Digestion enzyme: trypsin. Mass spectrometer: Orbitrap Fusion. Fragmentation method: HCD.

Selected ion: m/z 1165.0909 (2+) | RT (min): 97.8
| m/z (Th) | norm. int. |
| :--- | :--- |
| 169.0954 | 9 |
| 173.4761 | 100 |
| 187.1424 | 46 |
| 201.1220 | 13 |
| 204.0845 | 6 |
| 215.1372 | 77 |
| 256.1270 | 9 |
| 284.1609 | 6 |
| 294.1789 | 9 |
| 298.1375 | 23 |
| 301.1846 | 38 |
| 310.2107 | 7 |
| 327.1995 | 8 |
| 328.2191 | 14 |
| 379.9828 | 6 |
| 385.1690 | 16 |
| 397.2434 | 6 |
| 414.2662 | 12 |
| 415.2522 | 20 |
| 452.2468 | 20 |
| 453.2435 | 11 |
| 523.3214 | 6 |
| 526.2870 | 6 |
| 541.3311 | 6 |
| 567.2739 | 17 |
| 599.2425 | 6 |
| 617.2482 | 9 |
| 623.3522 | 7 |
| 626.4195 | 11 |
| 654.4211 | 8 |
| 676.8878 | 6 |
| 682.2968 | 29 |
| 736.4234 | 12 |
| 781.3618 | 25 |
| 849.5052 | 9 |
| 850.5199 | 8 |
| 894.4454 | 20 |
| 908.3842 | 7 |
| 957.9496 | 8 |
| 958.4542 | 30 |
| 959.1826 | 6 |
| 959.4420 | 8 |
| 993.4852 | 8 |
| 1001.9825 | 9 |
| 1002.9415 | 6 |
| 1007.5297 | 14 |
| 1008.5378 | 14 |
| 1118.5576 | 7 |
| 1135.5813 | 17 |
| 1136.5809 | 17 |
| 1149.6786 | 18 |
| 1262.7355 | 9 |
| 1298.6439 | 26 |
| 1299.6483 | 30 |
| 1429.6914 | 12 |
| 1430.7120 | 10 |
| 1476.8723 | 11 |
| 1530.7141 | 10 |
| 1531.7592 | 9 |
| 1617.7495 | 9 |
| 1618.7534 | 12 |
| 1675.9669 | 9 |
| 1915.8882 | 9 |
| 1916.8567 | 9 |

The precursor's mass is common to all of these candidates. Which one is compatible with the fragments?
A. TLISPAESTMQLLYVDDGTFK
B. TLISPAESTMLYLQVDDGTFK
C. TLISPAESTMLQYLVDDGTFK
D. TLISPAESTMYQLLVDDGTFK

Candidate D.

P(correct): 0.99
Annotated peaks:
  294.1789 y2
  452.2468 y4
  567.2739 y5
  682.2968 y6
  781.3618 y7
  894.4454 y8
  1007.5297 y9
  1135.5813 y10
  1298.6439 y11
  1429.6914 y12
  1530.7141 y13
  1617.7495 y14
  957.9496 y17++
  215.1372 b2
  328.2191 b3
  415.2522 b4
  1118.5576 y10-NH3
  310.2107 b3-H2O
  397.2434 b4-H2O
  1531.7592 b14-NH3
  187.1424 a2
  256.1270 internal-SPA
  298.1375 internal-PAE
  385.1690 internal-SPAE
  1008.5378 y9 isotope
  1136.5809 y10 isotope
  1299.6483 y11 isotope
  1618.7534 y14 isotope